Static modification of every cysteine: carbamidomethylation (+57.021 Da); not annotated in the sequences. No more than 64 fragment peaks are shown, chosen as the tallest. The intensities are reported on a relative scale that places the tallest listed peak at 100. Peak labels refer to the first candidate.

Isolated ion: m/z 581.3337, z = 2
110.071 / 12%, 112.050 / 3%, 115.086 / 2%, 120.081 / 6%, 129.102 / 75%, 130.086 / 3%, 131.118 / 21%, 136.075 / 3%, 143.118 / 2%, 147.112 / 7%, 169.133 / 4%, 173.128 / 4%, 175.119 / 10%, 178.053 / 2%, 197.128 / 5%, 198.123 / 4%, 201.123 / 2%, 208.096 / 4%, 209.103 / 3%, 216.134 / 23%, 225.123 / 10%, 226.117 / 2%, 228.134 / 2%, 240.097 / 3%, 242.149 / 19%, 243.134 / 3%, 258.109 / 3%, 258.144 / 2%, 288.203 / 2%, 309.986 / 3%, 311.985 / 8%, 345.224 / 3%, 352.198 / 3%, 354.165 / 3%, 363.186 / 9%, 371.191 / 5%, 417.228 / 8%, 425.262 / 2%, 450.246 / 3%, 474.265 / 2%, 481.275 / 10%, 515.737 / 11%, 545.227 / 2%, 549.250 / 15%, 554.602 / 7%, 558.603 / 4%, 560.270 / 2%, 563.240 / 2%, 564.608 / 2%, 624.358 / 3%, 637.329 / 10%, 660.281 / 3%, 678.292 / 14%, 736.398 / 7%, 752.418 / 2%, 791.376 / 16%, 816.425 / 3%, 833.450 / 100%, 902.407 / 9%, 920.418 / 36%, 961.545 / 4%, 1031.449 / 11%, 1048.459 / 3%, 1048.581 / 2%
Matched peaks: {"175.119": "y1 +R", "345.224": "y3 +AV", "474.265": "y4 +E", "637.329": "y5 +Y", "736.398": "y6 +V", "833.450": "y7 +P", "417.228": "y7 2+", "961.545": "y8 +K", "481.275": "y8 2+", "1048.581": "y9 +S", "201.123": "b2 +LS", "816.425": "y7-NH3", "173.128": "a2", "560.270": "internal PVYEA", "136.075": "imm. Y"}
Peptide: LSKPVYEAVR
Posterior probability: 0.99
Formula: C53H88N14O15
Theoretical neutral mass: 1160.6554 Da
Cleavages seen: 8 of 9
Order taken from the database: A8-V9

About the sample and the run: The digesting enzyme was trypsin. Setup: Orbitrap Exploris 480, HCD.